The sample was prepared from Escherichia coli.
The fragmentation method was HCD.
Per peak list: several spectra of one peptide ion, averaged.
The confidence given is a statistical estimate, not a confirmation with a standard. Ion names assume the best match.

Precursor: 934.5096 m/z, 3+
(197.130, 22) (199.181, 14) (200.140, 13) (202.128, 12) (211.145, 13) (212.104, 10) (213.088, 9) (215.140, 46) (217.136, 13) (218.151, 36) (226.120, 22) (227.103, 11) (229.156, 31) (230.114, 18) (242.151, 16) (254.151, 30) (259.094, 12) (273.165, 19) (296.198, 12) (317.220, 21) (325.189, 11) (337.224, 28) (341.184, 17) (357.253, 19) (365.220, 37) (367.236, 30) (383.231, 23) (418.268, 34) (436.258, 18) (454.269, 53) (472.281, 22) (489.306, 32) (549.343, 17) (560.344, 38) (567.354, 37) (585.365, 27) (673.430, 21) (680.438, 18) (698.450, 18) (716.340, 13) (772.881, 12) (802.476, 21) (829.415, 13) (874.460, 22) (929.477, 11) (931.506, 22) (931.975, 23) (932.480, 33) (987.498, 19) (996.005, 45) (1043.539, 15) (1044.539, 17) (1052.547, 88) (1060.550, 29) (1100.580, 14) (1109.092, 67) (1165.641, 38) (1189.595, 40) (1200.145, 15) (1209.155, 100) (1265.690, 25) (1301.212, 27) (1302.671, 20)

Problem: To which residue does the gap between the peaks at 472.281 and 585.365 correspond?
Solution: A residue mass of 113.084, that of leucine or isoleucine (L/I), matches the observed gap of 113.084.

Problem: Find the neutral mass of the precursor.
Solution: 2800.507 Da, found by subtracting 1.00728 from the m/z and multiplying the difference by 3.

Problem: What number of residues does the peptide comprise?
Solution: The peptide is 26 residues long.

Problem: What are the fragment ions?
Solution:
y2 +AK 218.151
y3 +V 317.220
y4 +T 418.268
y5 +A 489.306
y6 +A 560.344
y7 +I 673.430
y8 +E 802.476
y9 +E 931.506
y10 +E 1060.550
y11 +E 1189.595
y16^2 874.460
y17^2 +D 931.975
y18^2 +Q 996.005
y19^2 +L 1052.547
y20^2 +I 1109.092
y21^2 +L 1165.641
y22^2 +S 1209.155
y23^2 +I 1265.690
y24^2 +A 1301.212
b5 472.281
b6 +L 585.365
b7 +I 698.450
y2-H2O 200.140
y10-NH3 1043.539
y18-NH3^2 987.498
y20-NH3^2 1100.580
y22-H2O^2 1200.145
b3-H2O 254.151
b4-H2O 367.236
b5-H2O 454.269
b6-H2O 567.354
b7-H2O 680.438
internal-TL-H2O 197.130
internal-TL 215.140
internal-LQ 242.151
internal-EE 259.094
y17^2 13C 932.480
y10-NH3 13C 1044.539

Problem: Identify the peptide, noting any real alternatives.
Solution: SLAISLILQDTSRTLEEEEIAATVAK
Match confidence: 0.99

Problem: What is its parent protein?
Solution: Phenylalanine--tRNA ligase beta subunit (pheT, P07395), residues 755 to 780.

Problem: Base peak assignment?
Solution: The ion y22^2 gives the peak at m/z 1209.155; it corresponds to the last 22 residues (SLILQDTSRTLEEEEIAATVAK), charge 2+.